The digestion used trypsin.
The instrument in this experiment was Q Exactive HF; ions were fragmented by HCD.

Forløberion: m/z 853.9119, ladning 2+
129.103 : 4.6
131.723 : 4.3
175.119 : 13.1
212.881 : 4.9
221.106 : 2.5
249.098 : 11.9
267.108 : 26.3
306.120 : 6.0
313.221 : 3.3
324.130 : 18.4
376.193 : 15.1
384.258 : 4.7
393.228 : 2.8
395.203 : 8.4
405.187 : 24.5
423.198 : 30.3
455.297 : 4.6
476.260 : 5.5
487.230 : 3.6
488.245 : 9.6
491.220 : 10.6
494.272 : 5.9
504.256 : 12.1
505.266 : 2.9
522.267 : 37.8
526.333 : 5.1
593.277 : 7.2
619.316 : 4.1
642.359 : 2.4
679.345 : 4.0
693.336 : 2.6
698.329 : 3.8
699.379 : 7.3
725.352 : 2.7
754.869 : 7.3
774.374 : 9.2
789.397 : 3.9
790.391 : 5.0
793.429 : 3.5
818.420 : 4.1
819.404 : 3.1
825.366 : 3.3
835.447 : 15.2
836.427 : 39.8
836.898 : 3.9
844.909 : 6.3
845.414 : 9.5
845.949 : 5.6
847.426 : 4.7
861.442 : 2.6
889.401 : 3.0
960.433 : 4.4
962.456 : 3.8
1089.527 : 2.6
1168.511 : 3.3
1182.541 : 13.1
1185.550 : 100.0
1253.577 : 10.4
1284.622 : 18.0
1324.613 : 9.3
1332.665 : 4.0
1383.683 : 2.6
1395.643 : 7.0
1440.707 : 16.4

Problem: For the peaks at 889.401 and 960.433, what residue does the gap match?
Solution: The difference is 71.032, which corresponds to alanine (A), residue mass 71.037.

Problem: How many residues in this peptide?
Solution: A total of 16 residues.

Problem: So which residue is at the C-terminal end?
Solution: R, arginine.

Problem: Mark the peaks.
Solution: 175.119: y1 | 488.245: y4 | 774.374: y7 | 889.401: y8 | 960.433: y9 | 1185.550: y11 | 593.277: y11 2+ | 1284.622: y12 | 1383.683: y13 | 1440.707: y14 | 267.108: b2 | 324.130: b3 | 423.198: b4 | 522.267: b5 | 619.316: b6 | 818.420: b8 | 1168.511: y11-NH3 | 249.098: b2-H2O | 306.120: b3-H2O | 405.187: b4-H2O | 504.256: b5-H2O | 395.203: a4 | 494.272: a5 | 844.909: parent-H2O 2+ | 845.414: parent-H2O 2+ isotope

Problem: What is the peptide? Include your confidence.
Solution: EHGVVPQADNATPSER (confidence 99%)

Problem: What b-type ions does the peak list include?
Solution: b2, b3, b4, b5, b6 and b8.